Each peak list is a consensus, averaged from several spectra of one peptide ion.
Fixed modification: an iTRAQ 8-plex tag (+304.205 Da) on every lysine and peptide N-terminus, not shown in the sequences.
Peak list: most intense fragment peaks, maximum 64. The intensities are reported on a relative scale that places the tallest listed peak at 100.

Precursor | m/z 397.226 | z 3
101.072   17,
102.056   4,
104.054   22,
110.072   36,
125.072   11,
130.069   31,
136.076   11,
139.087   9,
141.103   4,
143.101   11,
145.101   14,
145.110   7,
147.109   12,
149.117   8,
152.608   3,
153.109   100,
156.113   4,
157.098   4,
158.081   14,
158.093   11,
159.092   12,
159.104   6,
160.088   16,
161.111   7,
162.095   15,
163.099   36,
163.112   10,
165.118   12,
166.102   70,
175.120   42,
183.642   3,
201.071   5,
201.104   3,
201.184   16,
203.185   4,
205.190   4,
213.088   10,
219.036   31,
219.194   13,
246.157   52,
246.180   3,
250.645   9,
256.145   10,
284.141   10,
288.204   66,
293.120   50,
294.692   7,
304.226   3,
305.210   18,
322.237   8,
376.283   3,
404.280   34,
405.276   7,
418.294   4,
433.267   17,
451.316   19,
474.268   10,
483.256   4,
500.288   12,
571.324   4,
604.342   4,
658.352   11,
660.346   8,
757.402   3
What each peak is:
Imm-Q	101.072
y1-17	158.093
Imm-W	159.092
y1	175.120
y2	246.157
whole tag	305.210
a1	405.276
b1	433.267
y4	474.268
y5	660.346
y6	757.402
Plausible peptides: {"QPWIDAR": 0.99}
Formula: C47[13C]7H84N15[15N]O14; Intensity explained: 19%; Bond coverage: 5 of 6; Source protein: Phosphomethylpyrimidine synthase (thiC, P30136); Species: Escherichia coli; Residues the ladder does not order: I4-D5

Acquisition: The specimen is from Escherichia coli. Acquired with HCD fragmentation.